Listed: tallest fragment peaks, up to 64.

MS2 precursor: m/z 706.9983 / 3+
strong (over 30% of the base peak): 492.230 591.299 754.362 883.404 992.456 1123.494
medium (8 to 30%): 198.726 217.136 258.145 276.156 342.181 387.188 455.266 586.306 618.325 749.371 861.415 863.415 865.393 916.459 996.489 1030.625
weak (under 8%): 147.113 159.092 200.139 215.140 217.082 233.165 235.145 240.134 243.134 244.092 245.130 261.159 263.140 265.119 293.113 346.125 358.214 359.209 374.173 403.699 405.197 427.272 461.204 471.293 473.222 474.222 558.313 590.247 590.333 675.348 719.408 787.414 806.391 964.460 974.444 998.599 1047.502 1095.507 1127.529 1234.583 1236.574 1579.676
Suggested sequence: MPPFLYGGEMIEYVSEEK, very strong
PTMs: none
Formula: C97H143N19O30S2
Monoisotopic mass: 2117.9690 Da
Intensity explained: 83%
Bond coverage: 14 of 17
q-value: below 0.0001
Stretches of unproven order: M1-F4
Ion assignments:
- 147.113: y1
- 276.156: y2
- 405.197: y3
- 492.230: y4
- 591.299: y5
- 754.362: y6
- 883.404: y7
- 996.489: y8
- 1127.529: y9
- 473.222: b4
- 586.306: b5
- 749.371: b6
- 806.391: b7
- 863.415: b8
- 992.456: b9
- 1123.494: b10
- 1236.574: b11
- 258.145: y2-H2O
- 387.188: y3-H2O
- 474.222: y4-H2O
- 865.393: y7-H2O
- 974.444: b9-H2O
- 558.313: a5
- 964.460: a9
- 1095.507: a10
- 215.140: IE-CO internal
- 217.082: SE internal
- 233.165: FL-CO internal
- 235.145: YV-CO internal
- 243.134: IE internal
- 244.092: GGE internal
- 245.130: PF internal
- 261.159: FL internal
- 263.140: YV internal
- 265.119: EY-CO internal
- 293.113: EY internal
- 342.181: PPF internal
- 346.125: SEE internal
- 358.214: PFL internal
- 374.173: EMI internal
- 455.266: PPFL internal
- 618.325: PPFLY internal
- 675.348: PPFLYG internal

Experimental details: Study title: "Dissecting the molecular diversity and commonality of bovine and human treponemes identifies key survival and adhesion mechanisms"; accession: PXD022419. The sample: organism: Treponema phagedenis; material: cell pellet. Proteins were cut into peptides with trypsin. The mass spectrometer used for acquisition was Q Exactive.